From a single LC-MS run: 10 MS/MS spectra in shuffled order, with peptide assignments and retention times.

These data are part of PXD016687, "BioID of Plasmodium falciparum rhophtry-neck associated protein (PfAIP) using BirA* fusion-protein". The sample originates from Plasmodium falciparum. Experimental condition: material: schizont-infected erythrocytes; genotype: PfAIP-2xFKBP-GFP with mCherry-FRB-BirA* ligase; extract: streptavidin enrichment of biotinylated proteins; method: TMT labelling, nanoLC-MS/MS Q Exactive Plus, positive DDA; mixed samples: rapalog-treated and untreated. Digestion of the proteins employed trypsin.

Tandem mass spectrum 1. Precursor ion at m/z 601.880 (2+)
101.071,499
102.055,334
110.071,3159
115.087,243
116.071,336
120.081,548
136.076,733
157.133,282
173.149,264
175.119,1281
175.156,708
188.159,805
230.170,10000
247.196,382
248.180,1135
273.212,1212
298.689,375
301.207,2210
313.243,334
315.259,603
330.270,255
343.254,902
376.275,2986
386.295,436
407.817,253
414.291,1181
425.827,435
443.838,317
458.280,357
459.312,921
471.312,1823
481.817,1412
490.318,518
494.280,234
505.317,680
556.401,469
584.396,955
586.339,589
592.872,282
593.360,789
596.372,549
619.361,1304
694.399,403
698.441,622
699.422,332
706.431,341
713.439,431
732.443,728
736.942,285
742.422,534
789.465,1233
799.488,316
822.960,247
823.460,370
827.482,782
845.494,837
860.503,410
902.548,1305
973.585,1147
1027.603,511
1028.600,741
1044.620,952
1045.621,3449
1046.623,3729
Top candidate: [+229.1629]-ALGLNEK[+229.1629]
Chance of being right: 99%
Peak assignments:
m/z 102.055: immonium E
m/z 230.170: cleaved tag
m/z 273.212: a(1)
m/z 301.207: b(1)
m/z 376.275: y(1)
m/z 386.295: a(2)
m/z 414.291: b(2)
m/z 471.312: b(3)
m/z 505.317: y(2)
m/z 556.401: a(4)
m/z 584.396: b(4)
m/z 592.872: p-H2O++
m/z 593.360: p-NH3++
m/z 619.361: y(3)
m/z 698.441: b(5)
m/z 732.443: y(4)
m/z 789.465: y(5)
m/z 799.488: a(6)
m/z 827.482: b(6)
m/z 902.548: y(6)
Elution time: 52.5 minutes

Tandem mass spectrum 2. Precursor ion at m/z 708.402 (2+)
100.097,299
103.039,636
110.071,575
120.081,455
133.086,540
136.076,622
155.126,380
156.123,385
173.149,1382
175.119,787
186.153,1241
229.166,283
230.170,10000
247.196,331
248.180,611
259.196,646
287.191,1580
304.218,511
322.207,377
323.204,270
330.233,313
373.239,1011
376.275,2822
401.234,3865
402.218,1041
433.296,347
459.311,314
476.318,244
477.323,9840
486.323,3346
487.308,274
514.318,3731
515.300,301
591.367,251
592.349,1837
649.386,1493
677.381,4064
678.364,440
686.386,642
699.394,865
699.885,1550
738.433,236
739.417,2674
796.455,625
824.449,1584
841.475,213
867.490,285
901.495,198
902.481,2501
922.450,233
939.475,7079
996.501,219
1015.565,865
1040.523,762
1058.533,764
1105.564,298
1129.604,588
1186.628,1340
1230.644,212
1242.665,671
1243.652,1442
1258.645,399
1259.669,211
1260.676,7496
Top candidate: [+229.1629]-GNLYFN[+0.9840]TK[+229.1629]
Chance of being right: 99%
Peak assignments:
m/z 120.081: immonium F
m/z 136.076: immonium Y
m/z 230.170: cleaved tag
m/z 259.196: a(1)
m/z 287.191: b(1)
m/z 373.239: a(2)
m/z 376.275: y(1)
m/z 401.234: b(2)
m/z 459.311: y(2)-H2O
m/z 477.323: y(2)
m/z 486.323: a(3)
m/z 514.318: b(3)
m/z 592.349: y(3)
m/z 649.386: a(4)
m/z 677.381: b(4)
m/z 699.394: p-H2O++
m/z 699.885: p-NH3++
m/z 739.417: y(4)
m/z 796.455: a(5)
m/z 824.449: b(5)
m/z 902.481: y(5)
m/z 922.450: b(6)-NH3
m/z 939.475: b(6)
m/z 1015.565: y(6)
m/z 1040.523: b(7)
m/z 1129.604: y(7)
Elution time: 67.6 minutes

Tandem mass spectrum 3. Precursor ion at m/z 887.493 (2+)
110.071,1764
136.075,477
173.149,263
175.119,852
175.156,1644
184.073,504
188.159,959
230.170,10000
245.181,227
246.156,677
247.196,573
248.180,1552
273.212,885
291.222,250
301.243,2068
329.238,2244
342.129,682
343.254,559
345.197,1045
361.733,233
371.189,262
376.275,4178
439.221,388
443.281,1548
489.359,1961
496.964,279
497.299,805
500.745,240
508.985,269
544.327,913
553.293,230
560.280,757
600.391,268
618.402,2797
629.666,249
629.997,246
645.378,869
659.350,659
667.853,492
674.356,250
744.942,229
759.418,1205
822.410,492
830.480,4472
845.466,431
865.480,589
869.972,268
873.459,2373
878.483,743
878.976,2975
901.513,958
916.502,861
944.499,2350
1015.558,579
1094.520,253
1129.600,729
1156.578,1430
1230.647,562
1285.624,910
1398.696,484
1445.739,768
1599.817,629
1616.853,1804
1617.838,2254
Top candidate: [+229.1629]-VNTTNNAPN[+0.9840]EIK[+229.1629]
Chance of being right: 99%
Peak assignments:
m/z 230.170: cleaved tag
m/z 301.243: a(1)
m/z 329.238: b(1)
m/z 342.129: internal PN[+0.9840]E
m/z 376.275: y(1)
m/z 443.281: b(2)
m/z 489.359: y(2)
m/z 544.327: b(3)
m/z 600.391: y(3)-H2O
m/z 618.402: y(3)
m/z 645.378: b(4)
m/z 759.418: b(5)
m/z 830.480: y(5)
m/z 845.466: a(6)
m/z 873.459: b(6)
m/z 878.483: p-H2O++
m/z 878.976: p-NH3++
m/z 901.513: y(6)
m/z 916.502: a(7)
m/z 944.499: b(7)
m/z 1015.558: y(7)
m/z 1129.600: y(8)
m/z 1156.578: b(9)
m/z 1230.647: y(9)
m/z 1285.624: b(10)
m/z 1398.696: b(11)
m/z 1445.739: y(11)
Elution time: 44.8 minutes

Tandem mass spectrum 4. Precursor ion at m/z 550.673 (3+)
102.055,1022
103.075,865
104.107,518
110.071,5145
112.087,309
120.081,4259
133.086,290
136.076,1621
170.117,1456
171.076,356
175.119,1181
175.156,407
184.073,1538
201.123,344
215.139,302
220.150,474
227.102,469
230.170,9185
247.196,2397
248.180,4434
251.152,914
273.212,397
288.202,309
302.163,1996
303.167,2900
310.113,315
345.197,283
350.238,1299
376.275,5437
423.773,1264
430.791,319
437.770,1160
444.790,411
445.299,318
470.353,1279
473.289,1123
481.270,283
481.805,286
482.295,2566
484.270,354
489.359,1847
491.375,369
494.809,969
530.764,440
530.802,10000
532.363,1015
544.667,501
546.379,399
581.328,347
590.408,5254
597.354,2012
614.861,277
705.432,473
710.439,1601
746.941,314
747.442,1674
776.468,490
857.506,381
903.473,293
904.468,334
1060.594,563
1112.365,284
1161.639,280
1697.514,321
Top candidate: [+229.1629]-DRIIFAN[+0.9840]TIK[+229.1629]
Chance of being right: 99%
Peak assignments:
m/z 112.087: immonium R-NH3
m/z 120.081: immonium F
m/z 215.139: internal TI
m/z 230.170: cleaved tag
m/z 251.152: b(2)++
m/z 345.197: b(1)
m/z 376.275: y(1)
m/z 437.770: b(5)++
m/z 473.289: b(6)++
m/z 484.270: b(2)-NH3
m/z 489.359: y(2)
m/z 530.802: b(7)++
m/z 544.667: p-H2O+++
m/z 581.328: b(8)++
m/z 590.408: y(3)
m/z 597.354: b(3)-NH3
m/z 705.432: y(4)
m/z 710.439: b(4)-NH3
m/z 776.468: y(5)
m/z 857.506: b(5)-NH3
m/z 1060.594: b(7)
m/z 1161.639: b(8)
Elution time: 75.4 minutes

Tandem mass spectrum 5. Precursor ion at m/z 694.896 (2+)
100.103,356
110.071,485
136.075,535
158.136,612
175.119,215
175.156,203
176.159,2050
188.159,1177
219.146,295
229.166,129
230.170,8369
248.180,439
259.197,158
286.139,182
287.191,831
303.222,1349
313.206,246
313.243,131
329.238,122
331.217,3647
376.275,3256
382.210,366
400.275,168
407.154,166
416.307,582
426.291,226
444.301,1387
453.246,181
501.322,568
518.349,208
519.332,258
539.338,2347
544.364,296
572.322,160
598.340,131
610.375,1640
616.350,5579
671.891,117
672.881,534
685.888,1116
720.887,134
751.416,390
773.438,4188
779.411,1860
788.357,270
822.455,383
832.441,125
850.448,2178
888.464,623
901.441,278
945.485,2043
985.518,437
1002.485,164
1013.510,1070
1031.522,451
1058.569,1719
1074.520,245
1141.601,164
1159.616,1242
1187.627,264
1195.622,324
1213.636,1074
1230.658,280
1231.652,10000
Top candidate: [+229.1629]-TLGDYAYK[+229.1629]
Chance of being right: 99%
Peak assignments:
m/z 136.075: immonium Y
m/z 230.170: cleaved tag
m/z 286.139: internal LGD
m/z 303.222: a(1)
m/z 331.217: b(1)
m/z 376.275: y(1)
m/z 407.154: internal GDYA
m/z 416.307: a(2)
m/z 426.291: b(2)-H2O
m/z 444.301: b(2)
m/z 501.322: b(3)
m/z 539.338: y(2)
m/z 598.340: b(4)-H2O
m/z 610.375: y(3)
m/z 616.350: b(4)
m/z 685.888: p-H2O++
m/z 751.416: a(5)
m/z 773.438: y(4)
m/z 779.411: b(5)
m/z 822.455: a(6)
m/z 832.441: b(6)-H2O
m/z 850.448: b(6)
m/z 888.464: y(5)
m/z 945.485: y(6)
m/z 985.518: a(7)
m/z 1013.510: b(7)
m/z 1058.569: y(7)
Elution time: 61.0 minutes

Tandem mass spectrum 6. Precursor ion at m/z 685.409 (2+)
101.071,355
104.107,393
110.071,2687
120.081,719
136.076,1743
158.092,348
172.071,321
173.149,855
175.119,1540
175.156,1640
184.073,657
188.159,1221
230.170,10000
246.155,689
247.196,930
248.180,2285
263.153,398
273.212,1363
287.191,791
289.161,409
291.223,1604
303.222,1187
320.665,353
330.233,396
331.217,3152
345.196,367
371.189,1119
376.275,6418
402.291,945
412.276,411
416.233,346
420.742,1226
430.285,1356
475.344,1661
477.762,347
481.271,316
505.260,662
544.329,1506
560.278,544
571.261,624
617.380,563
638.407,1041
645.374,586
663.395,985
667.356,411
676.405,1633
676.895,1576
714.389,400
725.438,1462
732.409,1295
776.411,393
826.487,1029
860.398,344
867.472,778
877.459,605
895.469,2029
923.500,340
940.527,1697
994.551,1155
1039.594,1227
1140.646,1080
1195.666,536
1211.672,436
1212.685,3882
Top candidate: [+229.1629]-TVNTSYVK[+229.1629]
Chance of being right: 99%
Peak assignments:
m/z 136.076: immonium Y
m/z 230.170: cleaved tag
m/z 303.222: a(1)
m/z 331.217: b(1)
m/z 376.275: y(1)
m/z 402.291: a(2)
m/z 412.276: b(2)-H2O
m/z 430.285: b(2)
m/z 475.344: y(2)
m/z 544.329: b(3)
m/z 617.380: a(4)
m/z 638.407: y(3)
m/z 645.374: b(4)
m/z 676.405: p-H2O++
m/z 676.895: p-NH3++
m/z 725.438: y(4)
m/z 732.409: b(5)
m/z 826.487: y(5)
m/z 867.472: a(6)
m/z 877.459: b(6)-H2O
m/z 895.469: b(6)
m/z 923.500: y(6)-NH3
m/z 940.527: y(6)
m/z 1039.594: y(7)
Elution time: 44.4 minutes

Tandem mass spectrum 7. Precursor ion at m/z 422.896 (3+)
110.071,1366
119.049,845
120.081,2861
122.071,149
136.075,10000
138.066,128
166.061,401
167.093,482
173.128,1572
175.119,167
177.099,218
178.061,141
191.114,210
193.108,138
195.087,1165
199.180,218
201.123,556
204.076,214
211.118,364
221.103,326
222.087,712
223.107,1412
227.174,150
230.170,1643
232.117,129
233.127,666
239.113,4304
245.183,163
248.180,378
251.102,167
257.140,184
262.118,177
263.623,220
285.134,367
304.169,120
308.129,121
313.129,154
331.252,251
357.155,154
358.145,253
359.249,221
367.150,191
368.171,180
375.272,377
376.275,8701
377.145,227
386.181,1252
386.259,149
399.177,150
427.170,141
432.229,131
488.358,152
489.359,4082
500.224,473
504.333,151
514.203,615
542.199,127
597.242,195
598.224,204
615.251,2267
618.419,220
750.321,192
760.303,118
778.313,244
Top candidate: THFNDYLK[+229.1629]
Chance of being right: 99%
Peak assignments:
m/z 110.071: immonium H
m/z 120.081: immonium F
m/z 136.075: immonium Y
m/z 211.118: a(2)
m/z 221.103: b(2)-H2O
m/z 230.170: cleaved tag
m/z 239.113: b(2)
m/z 245.183: y(2)++
m/z 257.140: internal HF-CO
m/z 262.118: internal FN
m/z 285.134: internal HF
m/z 308.129: b(5)++
m/z 359.249: y(1)-NH3
m/z 368.171: b(3)-H2O
m/z 376.275: y(1)
m/z 377.145: internal FND
m/z 386.181: b(3)
m/z 399.177: internal HFN
m/z 489.359: y(2)
m/z 500.224: b(4)
m/z 514.203: internal HFND
m/z 597.242: b(5)-H2O
m/z 598.224: b(5)-NH3
m/z 615.251: b(5)
m/z 750.321: a(6)
m/z 760.303: b(6)-H2O
m/z 778.313: b(6)
Elution time: 45.1 minutes

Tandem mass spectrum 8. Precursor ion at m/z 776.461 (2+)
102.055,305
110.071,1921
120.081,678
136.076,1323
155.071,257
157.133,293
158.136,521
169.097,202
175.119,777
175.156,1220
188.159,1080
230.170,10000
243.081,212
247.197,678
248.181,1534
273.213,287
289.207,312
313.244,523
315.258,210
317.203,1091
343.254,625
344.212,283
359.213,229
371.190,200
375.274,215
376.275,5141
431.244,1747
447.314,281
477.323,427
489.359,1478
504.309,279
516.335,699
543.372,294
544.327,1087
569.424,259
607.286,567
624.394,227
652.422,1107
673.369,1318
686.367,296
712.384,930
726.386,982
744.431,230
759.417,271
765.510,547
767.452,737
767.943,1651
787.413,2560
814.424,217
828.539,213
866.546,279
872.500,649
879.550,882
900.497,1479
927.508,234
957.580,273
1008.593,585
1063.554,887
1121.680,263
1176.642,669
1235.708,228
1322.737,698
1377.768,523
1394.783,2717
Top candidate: [+229.1629]-SNIENIYIK[+229.1629]
Chance of being right: 99%
Peak assignments:
m/z 102.055: immonium E
m/z 136.076: immonium Y
m/z 230.170: cleaved tag
m/z 289.207: a(1)
m/z 317.203: b(1)
m/z 376.275: y(1)
m/z 431.244: b(2)
m/z 489.359: y(2)
m/z 516.335: a(3)
m/z 544.327: b(3)
m/z 652.422: y(3)
m/z 673.369: b(4)
m/z 759.417: a(5)
m/z 765.510: y(4)
m/z 767.452: p-H2O++
m/z 767.943: p-NH3++
m/z 787.413: b(5)
m/z 872.500: a(6)
m/z 879.550: y(5)
m/z 900.497: b(6)
m/z 1008.593: y(6)
m/z 1063.554: b(7)
m/z 1121.680: y(7)
m/z 1176.642: b(8)
m/z 1235.708: y(8)
Elution time: 74.5 minutes

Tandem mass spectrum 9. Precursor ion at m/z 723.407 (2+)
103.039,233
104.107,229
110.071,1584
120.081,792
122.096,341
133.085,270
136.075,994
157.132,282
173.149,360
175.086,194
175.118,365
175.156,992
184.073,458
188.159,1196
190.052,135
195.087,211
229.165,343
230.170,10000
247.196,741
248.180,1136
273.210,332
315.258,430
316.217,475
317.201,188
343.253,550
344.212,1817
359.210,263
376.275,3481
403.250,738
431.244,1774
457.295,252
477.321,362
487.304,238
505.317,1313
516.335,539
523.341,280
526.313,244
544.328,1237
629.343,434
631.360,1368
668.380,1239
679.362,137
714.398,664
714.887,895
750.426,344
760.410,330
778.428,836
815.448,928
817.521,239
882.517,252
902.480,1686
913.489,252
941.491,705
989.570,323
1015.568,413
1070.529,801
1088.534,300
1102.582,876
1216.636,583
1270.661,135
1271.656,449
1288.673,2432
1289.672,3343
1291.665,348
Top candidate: [+229.1629]-NSLSFYEK[+229.1629]
Chance of being right: 99%
Peak assignments:
m/z 120.081: immonium F
m/z 136.075: immonium Y
m/z 230.170: cleaved tag
m/z 316.217: a(1)
m/z 344.212: b(1)
m/z 376.275: y(1)
m/z 403.250: a(2)
m/z 431.244: b(2)
m/z 487.304: y(2)-H2O
m/z 505.317: y(2)
m/z 516.335: a(3)
m/z 526.313: b(3)-H2O
m/z 544.328: b(3)
m/z 631.360: b(4)
m/z 668.380: y(3)
m/z 714.398: p-H2O++
m/z 714.887: p-NH3++
m/z 760.410: b(5)-H2O
m/z 778.428: b(5)
m/z 815.448: y(4)
m/z 902.480: y(5)
m/z 941.491: b(6)
m/z 1015.568: y(6)
m/z 1070.529: b(7)
Elution time: 67.6 minutes

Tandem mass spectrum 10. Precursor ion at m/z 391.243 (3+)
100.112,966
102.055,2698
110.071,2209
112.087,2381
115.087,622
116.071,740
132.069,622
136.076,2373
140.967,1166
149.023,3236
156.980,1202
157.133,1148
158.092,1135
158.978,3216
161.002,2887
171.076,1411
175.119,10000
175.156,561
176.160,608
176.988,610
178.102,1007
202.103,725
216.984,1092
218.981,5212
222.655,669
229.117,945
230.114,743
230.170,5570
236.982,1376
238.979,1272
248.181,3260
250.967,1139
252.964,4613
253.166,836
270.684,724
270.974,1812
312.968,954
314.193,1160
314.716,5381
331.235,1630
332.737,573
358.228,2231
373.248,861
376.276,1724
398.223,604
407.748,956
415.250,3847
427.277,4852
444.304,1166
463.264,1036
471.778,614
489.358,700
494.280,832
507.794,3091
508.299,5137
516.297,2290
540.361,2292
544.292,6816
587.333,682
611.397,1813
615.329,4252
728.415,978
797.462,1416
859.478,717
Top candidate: [+229.1629]-QGEALLRR
Chance of being right: 99%
Peak assignments:
m/z 102.055: immonium E
m/z 112.087: immonium R-NH3
m/z 158.092: y(1)-NH3
m/z 175.119: y(1)
m/z 222.655: y(3)++
m/z 230.170: cleaved tag
m/z 270.684: y(4)-NH3++
m/z 314.193: y(2)-NH3
m/z 314.716: y(5)++
m/z 358.228: b(1)
m/z 398.223: b(2)-NH3
m/z 407.748: y(7)++
m/z 415.250: b(2)
m/z 427.277: y(3)-NH3
m/z 444.304: y(3)
m/z 516.297: a(3)
m/z 540.361: y(4)-NH3
m/z 544.292: b(3)
m/z 587.333: a(4)
m/z 611.397: y(5)-NH3
m/z 615.329: b(4)
m/z 728.415: b(5)
m/z 797.462: y(7)-NH3
Elution time: 28.3 minutes